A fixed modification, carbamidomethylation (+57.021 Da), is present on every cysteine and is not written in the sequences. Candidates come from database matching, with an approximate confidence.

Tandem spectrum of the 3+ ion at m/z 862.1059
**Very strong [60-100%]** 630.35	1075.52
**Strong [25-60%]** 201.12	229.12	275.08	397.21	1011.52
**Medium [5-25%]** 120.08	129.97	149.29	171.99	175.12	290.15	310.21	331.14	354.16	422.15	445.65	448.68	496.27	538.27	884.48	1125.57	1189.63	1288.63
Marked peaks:
- 175.12: y1 +R
- 290.15: y2 +D
- 1075.52: y9
- 538.27: y9++
- 1288.63: y11 +VN
- 229.12: b2 +DL
- 1011.52: y9-CH4SO
- 1125.57: y10-CH4SO
- 397.21: b4-H2O
- 496.27: b5-H2O
- 201.12: a2
Putative IDs:
1. DLVSVLQEANQVVNPQLQTM[Oxidation]ADR: 0.90
Modifications: oxidation on M20
Chemical formula: C108H182N32O39S
Error: -0.2 ppm
Share of listed intensity explained: 54%
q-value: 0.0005
Order taken from the database: D1-L2, V3-V12, V13-N14, P15-A21

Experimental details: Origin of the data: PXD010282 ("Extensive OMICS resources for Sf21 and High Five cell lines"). The study's record names Spodoptera frugiperda and Trichoplusia ni. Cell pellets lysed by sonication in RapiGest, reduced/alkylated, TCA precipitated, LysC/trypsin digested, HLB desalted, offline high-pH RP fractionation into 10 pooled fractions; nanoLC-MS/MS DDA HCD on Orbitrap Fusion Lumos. Conditions of this sample: strain: High Five; material: cells; extract: tryptic peptides, high pH reversed-phase prefractionated; method: MaxQuant Andromeda peak list, HCD FTMS. enzyme=trypsin. Processing: isotope clusters collapsed and converted to charge 1; other peaks left as measured.